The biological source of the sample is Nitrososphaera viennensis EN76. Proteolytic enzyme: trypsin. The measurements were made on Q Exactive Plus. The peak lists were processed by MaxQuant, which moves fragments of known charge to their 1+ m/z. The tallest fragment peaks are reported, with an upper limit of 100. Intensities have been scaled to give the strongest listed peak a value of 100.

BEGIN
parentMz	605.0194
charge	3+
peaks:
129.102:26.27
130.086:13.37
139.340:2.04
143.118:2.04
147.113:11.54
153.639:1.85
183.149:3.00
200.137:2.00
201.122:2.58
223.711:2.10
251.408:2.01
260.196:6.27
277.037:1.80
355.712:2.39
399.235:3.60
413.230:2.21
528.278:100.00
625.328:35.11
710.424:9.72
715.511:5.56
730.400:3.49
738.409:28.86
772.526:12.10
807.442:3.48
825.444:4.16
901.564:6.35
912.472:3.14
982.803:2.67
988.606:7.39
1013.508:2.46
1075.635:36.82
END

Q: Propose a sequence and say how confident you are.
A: RLEEPISSEGTLKILK
Assignment confidence: firm, 99%

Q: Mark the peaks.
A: 528.278 [b(4)], 1075.635 [y(10)], 625.328 [b(5)], 738.409 [b(6)], 129.102 [y(1)-H2O], 130.086 [y(1)-NH3], 772.526 [y(7)], 147.113 [y(1)], 988.606 [y(9)], 901.564 [y(8)], 260.196 [y(2)], 715.511 [y(6)], 825.444 [b(7)], 399.235 [b(3)], 807.442 [b(7)-H2O], 912.472 [b(8)], 201.122 [int. IS], 413.230 [b(7)(2+)]

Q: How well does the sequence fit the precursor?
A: Since the calculated m/z is 605.0192, the error works out to +0.4 ppm.

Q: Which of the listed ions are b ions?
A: b3, b4, b5, b6, b7 and b8.